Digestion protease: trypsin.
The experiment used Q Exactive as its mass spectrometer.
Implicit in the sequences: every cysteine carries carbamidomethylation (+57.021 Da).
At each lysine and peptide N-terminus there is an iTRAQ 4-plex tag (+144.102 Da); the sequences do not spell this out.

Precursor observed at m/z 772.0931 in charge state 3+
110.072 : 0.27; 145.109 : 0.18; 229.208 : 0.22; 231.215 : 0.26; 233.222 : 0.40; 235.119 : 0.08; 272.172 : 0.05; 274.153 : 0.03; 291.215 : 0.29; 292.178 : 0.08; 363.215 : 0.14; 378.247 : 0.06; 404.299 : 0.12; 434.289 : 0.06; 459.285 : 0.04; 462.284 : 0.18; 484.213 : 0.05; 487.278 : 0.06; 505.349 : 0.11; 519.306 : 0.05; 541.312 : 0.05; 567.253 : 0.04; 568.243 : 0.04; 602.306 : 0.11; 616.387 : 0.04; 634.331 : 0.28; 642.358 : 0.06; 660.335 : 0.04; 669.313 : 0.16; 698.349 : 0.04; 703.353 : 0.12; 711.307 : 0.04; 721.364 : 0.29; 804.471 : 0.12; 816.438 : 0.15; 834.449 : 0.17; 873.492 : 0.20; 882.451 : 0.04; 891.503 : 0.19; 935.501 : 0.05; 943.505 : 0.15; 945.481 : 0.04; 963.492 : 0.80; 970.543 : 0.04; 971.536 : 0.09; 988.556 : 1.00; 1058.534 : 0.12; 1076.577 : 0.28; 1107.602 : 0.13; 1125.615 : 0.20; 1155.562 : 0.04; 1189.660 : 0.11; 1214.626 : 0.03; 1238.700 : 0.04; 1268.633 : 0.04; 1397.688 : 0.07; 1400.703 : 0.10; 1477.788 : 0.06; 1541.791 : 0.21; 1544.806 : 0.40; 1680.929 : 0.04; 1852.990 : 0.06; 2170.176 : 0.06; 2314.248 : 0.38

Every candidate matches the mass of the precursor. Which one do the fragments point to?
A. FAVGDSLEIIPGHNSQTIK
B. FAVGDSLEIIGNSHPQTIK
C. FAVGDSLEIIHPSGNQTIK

Option: C; peptide: FAVGDSLEIIHPSGNQTIK. b and y ions matched in the spectrum: 18 for A, 17 for B and 20 for C.

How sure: firm, 99%
Fragment matches: 291.22 y1 | 404.30 y2 | 505.35 y3 | 804.47 y6 | 891.50 y7 | 988.56 y8 | 1125.62 y9 | 1238.70 y10 | 1680.93 y14 | 1852.99 y16 | 292.18 b1 | 363.22 b2 | 462.28 b3 | 519.31 b4 | 634.33 b5 | 721.36 b6 | 834.45 b7 | 963.49 b8 | 1076.58 b9 | 1189.66 b10 | 873.49 y7-H2O | 970.54 y8-H2O | 971.54 y8-NH3 | 1107.60 y9-H2O | 703.35 b6-H2O | 816.44 b7-H2O | 945.48 b8-H2O | 434.29 a3 | 935.50 a8 | 235.12 int. HP | 484.21 int. PSGNQ | 110.07 immonium H | 145.11 intact tag